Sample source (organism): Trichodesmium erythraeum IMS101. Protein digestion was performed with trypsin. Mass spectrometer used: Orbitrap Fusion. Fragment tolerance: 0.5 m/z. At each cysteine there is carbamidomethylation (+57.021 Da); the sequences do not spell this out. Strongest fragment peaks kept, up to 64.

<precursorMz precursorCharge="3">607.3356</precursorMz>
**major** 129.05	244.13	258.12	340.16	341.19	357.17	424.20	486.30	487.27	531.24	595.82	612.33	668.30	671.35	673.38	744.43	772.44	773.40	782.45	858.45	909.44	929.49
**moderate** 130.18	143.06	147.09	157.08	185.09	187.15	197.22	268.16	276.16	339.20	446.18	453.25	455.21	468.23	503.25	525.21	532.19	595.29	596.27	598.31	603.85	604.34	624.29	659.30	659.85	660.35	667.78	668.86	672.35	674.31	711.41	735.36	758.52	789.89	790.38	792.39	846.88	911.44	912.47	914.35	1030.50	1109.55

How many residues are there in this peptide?
16 residues long.

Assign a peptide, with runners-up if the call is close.
KLNELLAEHTGQPLEK
Estimated probability: 0.99

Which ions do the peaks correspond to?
{"y1": 147.09, "y2": 276.16, "y4": 486.30, "y6": 671.35, "y7": 772.44, "y8": 909.44, "y8++": 455.21, "y10": 1109.55, "y14++": 789.89, "y15++": 846.88, "b5": 598.31, "b6": 711.41, "b7": 782.45, "b8": 911.44, "b11++": 603.85, "b12++": 667.78, "y1-H2O": 129.05, "b3-NH3": 339.20, "b4-NH3 or y4-H2O": 468.23, "y6 isotope": 672.35}

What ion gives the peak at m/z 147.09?
The peak at m/z 147.09 is assigned to y1, which represents the last residue (K), charge 1+.

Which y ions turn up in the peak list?
y1, y2, y4, y6, y7, y8, y10, y14 and y15.

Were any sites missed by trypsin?
Yes: after K1 (1 in all).